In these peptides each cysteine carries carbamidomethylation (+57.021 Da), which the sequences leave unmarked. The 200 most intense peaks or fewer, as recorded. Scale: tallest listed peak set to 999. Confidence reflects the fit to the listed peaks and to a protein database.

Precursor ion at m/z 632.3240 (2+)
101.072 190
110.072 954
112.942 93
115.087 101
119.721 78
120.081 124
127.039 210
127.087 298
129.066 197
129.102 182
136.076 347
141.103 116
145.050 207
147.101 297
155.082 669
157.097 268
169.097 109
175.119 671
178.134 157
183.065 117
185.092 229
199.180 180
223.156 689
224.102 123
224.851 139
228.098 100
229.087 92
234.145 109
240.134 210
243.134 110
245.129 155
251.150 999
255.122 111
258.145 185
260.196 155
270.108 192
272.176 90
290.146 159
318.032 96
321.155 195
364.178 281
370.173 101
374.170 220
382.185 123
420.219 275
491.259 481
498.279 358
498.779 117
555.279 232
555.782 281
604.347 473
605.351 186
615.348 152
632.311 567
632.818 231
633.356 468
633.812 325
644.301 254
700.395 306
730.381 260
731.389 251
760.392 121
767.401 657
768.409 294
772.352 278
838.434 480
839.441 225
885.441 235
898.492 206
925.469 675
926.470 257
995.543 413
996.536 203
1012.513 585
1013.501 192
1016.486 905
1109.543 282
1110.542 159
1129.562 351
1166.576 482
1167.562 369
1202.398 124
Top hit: PGPSSAYLAGSTR
ID confidence: 99%
Also possible: none
Modified residues: none
Elemental formula: C54H86N16O19
Theoretical neutral mass: 1262.6255 Da
Precursor error: +6.3 ppm
Share of listed intensity explained: 35%
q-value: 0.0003
Protein: Uncharacterized protein (CHLRE_03g201200v5, A0A2K3DZF1)
Position in protein: 218-230
Assigned peaks: 127.087 = a2, 136.076 = immonium Y, 155.082 = b2, 175.119 = y1, 321.155 = b4-H2O, 420.219 = y4, 491.259 = y5, 555.279 = y11^2, 555.782 = y11^2+i, 604.347 = y6, 605.351 = y6+i, 767.401 = y7, 768.409 = y7+i, 838.434 = y8, 839.441 = y8+i, 925.469 = y9, 926.470 = y9+i, 1012.513 = y10, 1109.543 = y11, 1110.542 = y11+i, 1166.576 = y12

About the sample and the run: The sample derives from Chlamydomonas reinhardtii. Sample details: strain: 21gr (CC-1690, mt+); genotype: wild type; material: cilia. Cleaved with trypsin. Mass spectrometer: Q Exactive HF. Fragmentation method: HCD.